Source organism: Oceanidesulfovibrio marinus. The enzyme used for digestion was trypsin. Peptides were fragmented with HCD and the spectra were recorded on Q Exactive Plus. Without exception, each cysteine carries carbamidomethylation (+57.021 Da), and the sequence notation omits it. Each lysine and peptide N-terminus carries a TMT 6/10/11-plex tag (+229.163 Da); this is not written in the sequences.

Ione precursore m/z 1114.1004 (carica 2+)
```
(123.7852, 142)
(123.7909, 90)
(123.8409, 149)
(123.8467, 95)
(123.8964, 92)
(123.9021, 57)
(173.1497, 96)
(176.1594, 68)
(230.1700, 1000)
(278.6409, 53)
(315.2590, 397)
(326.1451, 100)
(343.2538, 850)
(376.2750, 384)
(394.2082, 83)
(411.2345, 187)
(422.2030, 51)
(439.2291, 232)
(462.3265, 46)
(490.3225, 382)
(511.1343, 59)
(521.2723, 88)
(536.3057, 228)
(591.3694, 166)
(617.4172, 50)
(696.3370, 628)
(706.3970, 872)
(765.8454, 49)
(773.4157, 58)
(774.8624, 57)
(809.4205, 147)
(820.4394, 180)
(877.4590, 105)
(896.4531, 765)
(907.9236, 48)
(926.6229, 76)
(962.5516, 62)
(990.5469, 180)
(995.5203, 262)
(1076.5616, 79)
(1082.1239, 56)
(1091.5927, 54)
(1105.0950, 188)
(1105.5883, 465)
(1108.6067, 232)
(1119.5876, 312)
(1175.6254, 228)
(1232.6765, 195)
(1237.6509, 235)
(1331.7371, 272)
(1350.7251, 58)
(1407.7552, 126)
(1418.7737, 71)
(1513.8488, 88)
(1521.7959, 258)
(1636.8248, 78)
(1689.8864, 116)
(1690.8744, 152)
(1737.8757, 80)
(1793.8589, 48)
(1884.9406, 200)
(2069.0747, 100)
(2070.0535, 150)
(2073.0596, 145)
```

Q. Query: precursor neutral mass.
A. 2226.186 Da, found by subtracting 1.00728 from the m/z and multiplying the difference by 2.

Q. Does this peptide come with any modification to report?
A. No, none.

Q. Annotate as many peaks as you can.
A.
m/z 376.2750: y1+ +K
m/z 536.3057: y2+ +C
m/z 696.3370: y3+ +C
m/z 809.4205: y4+ +I
m/z 896.4531: y5+ +S
m/z 995.5203: y6+ +V
m/z 1108.6067: y7+ +L
m/z 1237.6509: y8+ +E
m/z 1350.7251: y9+ +L
m/z 1407.7552: y10+ +G
m/z 1521.7959: y11+ +N
m/z 1636.8248: y12+ +D
m/z 1737.8757: y13+ +T
m/z 1884.9406: y14+ +F
m/z 343.2538: b1+ +I
m/z 490.3225: b2+ +F
m/z 591.3694: b3+ +T
m/z 706.3970: b4+ +D
m/z 820.4394: b5+ +N
m/z 877.4590: b6+ +G
m/z 990.5469: b7+ +L
m/z 1119.5876: b8+ +E
m/z 1232.6765: b9+ +L
m/z 1331.7371: b10+ +V
m/z 1418.7737: b11+ +S
m/z 1513.8488: b12-H2O+
m/z 315.2590: a1+
m/z 462.3265: a2+
m/z 962.5516: a7+
m/z 1091.5927: a8+
m/z 1105.0950: p-H2O++
m/z 1105.5883: p-NH3++
m/z 230.1700: tag ion

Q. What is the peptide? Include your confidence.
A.
* IFTDNGLELVSICCK (prob. 99%)

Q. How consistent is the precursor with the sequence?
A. A theoretical m/z of 1114.0970 puts the error at +3.1 ppm.

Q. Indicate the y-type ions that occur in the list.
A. y1, y2, y3, y4, y5, y6, y7, y8, y9, y10, y11, y12, y13 and y14.

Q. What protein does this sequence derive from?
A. DUF1847 domain-containing protein (DQK91_04405, A0A6P1ZKR5), residues 118 to 132.